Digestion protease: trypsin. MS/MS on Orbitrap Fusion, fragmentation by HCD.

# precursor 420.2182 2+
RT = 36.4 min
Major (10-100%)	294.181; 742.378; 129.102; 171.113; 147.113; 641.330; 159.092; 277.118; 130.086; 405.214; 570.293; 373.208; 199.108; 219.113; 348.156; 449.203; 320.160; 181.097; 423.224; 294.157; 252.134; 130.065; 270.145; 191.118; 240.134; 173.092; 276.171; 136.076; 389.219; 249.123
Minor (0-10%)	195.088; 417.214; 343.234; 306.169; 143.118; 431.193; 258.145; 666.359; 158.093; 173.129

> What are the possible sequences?
PTAFEFK
Conf.: 99%

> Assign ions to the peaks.
294.181 (y2), 742.378 (y6), 129.102 (y1-H2O), 171.113 (a2), 147.113 (y1), 641.330 (y5), 277.118 (int FE), 130.086 (y1-NH3), 405.214 (y3-H2O), 570.293 (y4), 199.108 (b2), 219.113 (int AF), 348.156 (int AFE), 449.203 (int TAFE), 320.160 (int TAF), 181.097 (b2-H2O), 423.224 (y3), 252.134 (b3-H2O), 270.145 (b3), 191.118 (int AF-CO), 173.092 (int TA), 276.171 (y2-H2O), 389.219 (a4), 249.123 (int FE-CO), 417.214 (b4)

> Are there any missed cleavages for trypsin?
No, none.

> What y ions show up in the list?
y1, y2, y3, y4, y5 and y6.

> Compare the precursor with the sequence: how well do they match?
The theoretical value, m/z 420.2185, yields a relative error of -0.8 ppm.